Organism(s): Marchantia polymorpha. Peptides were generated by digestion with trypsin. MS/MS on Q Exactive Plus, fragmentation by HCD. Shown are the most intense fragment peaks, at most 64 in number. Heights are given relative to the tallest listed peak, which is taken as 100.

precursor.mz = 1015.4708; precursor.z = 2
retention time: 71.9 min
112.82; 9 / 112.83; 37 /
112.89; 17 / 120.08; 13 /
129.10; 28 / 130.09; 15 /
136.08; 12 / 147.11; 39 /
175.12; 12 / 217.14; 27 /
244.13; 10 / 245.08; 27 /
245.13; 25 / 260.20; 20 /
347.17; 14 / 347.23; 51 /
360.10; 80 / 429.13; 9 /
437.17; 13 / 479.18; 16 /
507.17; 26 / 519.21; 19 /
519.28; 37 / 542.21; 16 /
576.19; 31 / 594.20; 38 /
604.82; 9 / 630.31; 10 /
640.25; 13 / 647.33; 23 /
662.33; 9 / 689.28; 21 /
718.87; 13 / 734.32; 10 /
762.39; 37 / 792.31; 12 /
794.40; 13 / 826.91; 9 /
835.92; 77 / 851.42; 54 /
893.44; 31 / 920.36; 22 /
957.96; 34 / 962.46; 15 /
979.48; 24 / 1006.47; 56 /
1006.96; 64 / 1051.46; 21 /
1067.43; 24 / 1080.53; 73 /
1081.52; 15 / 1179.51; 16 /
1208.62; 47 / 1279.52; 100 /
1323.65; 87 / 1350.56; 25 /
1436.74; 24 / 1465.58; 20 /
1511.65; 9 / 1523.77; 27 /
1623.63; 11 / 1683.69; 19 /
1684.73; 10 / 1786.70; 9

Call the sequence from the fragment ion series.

The precursor's neutral mass is 2028.927 Da, given m/z 1015.4708 and charge 2+.

y series, read from the C-terminus, beginning at water plus a proton (19.018):
y1 147.11: +128.09 = K
y2 260.20: +113.09 = L/I
y3 347.23: +87.03 = S
y5 519.28: +172.05 = a gap that may be D + G (this step gives no order)
y6 647.33: +128.05 = Q
y7 794.40: +147.07 = F
y8 851.42: +57.02 = G
y9 979.48: +128.06 = Q
y10 1080.53: +101.05 = T
y11 1208.62: +128.09 = K
y12 1323.65: +115.03 = D
y13 1436.74: +113.09 = L/I
y14 1523.77: +87.03 = S
Spacing between the final y ion and MH+: 506.16 = a gap of unknown composition

Beginning at a proton (1.007), read the b ions from the N-terminus:
b2 245.08: +244.07 = a gap that may be D + E, or M(+15.99) + P (this step gives no order)
b3 360.10: +115.02 = D
b4 507.17: +147.07 = F
b5 594.20: +87.03 = S
b 1051.46: +457.26 = a gap of unknown composition
b 1179.51: +128.05 = Q
b 1511.65: +332.14 = a gap of unknown composition

These steps get as far as [244.07 Da]DFSLDKTQGFQ[172.05 Da]SLK, leaving the gaps open. L is written for L/I.

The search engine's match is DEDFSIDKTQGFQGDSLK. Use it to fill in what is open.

Gap 244.07 -> DE (244.070)
Gap 172.05 -> GD (172.048)
Whole peptide: calculated 2028.928 Da, measured 2028.927.

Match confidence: 0.99
Assignments: 120.08 (imm. F), 129.10 (y1-H2O), 130.09 (y1-NH3), 147.11 (y1), 244.13 (internal DK), 245.08 (b2), 260.20 (y2), 347.23 (y3), 360.10 (b3), 479.18 (a4), 507.17 (b4), 519.28 (y5), 576.19 (b5-H2O), 594.20 (b5), 604.82 (y11++), 630.31 (y6-NH3), 647.33 (y6), 662.33 (y12++), 689.28 (b6-H2O), 718.87 (y13++), 762.39 (y14++), 794.40 (y7), 826.91 (y15-H2O++), 835.92 (y15++), 851.42 (y8), 893.44 (y16++), 957.96 (y17++), 962.46 (y9-NH3), 979.48 (y9), 1006.47 (precursor-H2O++), 1006.96 (precursor-NH3++), 1051.46 (b9), 1080.53 (y10), 1179.51 (b10), 1208.62 (y11), 1323.65 (y12), 1436.74 (y13), 1511.65 (b13), 1523.77 (y14)
Apparently also in the isolation window: IMYGTDAPDFGAASDGDGDR (2+, m/z 1015.92): 175.12 (y1), 245.13 (b2), 347.17 (y3), 519.21 (y5), 792.31 (y8), 920.36 (y10), 1067.43 (y11), 1279.52 (y13), 1350.56 (y14), 1465.58 (y15), 1786.70 (y18)